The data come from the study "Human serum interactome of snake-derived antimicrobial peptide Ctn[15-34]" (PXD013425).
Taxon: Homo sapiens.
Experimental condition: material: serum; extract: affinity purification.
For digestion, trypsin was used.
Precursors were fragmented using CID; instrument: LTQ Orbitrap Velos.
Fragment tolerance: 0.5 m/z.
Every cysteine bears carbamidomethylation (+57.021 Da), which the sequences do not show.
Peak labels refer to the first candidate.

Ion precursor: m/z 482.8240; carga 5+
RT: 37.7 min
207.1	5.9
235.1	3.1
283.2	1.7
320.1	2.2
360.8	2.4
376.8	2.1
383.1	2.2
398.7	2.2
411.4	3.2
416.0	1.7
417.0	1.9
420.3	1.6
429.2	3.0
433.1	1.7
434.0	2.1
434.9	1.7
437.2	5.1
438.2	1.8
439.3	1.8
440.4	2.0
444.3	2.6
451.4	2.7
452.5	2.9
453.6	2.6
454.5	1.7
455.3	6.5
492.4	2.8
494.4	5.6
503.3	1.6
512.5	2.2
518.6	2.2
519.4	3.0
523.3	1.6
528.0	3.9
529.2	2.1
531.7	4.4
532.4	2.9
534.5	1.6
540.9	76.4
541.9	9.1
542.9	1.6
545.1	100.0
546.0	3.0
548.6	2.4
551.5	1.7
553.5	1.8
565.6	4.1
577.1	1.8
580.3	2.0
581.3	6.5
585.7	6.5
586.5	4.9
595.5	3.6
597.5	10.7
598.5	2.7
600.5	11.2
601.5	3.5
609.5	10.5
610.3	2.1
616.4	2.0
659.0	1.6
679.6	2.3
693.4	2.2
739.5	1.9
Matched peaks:
ion	m/z
y3 +HAR	383.1
y5 +YF	693.4
y9²⁺	540.9
y10²⁺ +I	597.5
b2 +AY	235.1
b4 +SD	437.2
b10²⁺	609.5
b10-H2O²⁺	600.5
a2	207.1
b4+i	438.2
Assignment: AYSDM[Oxidation]REANYIGSDKYFHAR, very high
Modifications: oxidation on M5 | Theoretical neutral mass: 2409.0808 Da | Precursor error: +1.2 ppm | Matched intensity: 34% | Cleavages seen: 6 of 19 | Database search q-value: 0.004 | Precursor neutral mass: 2409.084 Da | Stretches of unproven order: A1-Y2, S3-D4, M5-Y10, G12-K15, Y16-F17, H18-R20